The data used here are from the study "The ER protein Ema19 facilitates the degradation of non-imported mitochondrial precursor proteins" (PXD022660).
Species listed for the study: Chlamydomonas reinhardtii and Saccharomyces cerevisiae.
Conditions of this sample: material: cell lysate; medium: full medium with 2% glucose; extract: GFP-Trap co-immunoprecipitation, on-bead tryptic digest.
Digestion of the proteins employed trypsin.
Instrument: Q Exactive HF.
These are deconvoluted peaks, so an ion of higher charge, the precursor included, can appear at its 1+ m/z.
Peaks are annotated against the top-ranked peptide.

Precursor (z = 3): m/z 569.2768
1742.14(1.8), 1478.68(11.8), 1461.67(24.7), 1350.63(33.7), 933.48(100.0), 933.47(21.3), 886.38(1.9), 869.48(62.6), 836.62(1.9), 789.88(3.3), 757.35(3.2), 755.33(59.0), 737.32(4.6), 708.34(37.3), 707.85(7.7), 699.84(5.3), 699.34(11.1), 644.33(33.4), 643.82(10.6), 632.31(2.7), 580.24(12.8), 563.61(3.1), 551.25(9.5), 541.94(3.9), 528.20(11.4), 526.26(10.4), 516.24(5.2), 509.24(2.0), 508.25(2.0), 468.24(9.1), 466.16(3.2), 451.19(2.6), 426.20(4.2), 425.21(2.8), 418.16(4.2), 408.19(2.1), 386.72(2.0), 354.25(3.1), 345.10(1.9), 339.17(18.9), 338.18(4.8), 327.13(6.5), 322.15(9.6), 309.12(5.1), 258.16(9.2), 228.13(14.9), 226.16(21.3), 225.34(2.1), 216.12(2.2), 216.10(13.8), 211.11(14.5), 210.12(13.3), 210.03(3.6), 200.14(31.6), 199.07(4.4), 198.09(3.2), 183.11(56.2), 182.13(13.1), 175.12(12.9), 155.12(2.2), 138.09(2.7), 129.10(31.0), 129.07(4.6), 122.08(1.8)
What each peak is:
y1 +R 175.12
y2 +M(ox) 322.15
y3 +E 451.19
y4 +E 580.24
y5 +K 708.34
y7 +PK 933.48
y10++ +QSD 632.31
y11 +S 1350.63
y12 +Q 1478.68
b2 +QV 228.13
y2-CH4SO 258.16
y5-CH4SO 644.33
y7-CH4SO 869.48
y8-NH3++ 516.24
y12-NH3 1461.67
b2-H2O 210.12
b2-NH3 211.11
b3-H2O 338.18
b3-NH3 339.17
b4-H2O 425.21
b4-NH3 426.20
b7-H2O 755.33
b13-H2O++ 757.35
a2 200.14
prec-NH3+++ 563.61
internal-QS-H2O 198.09
internal-QS 216.10
internal-PK 226.16
internal-SQSD 418.16
Rank 1: QVQSQSDPKKEEM(ox)R, 0.99
Modified residues: oxidation on M13
Chemical formula: C68H116N22O27S
Calculated monoisotopic mass: 1704.8101 Da
Mass error: -0.9 ppm
Source protein: Translation machinery-associated protein 46 (TMA46, Q12000)
Residues: 40-53
Organism: Saccharomyces cerevisiae
Neutral mass: 1704.809 Da
Order not fixed by the main ion series: Q1-V2, Q5-D7, P8-K9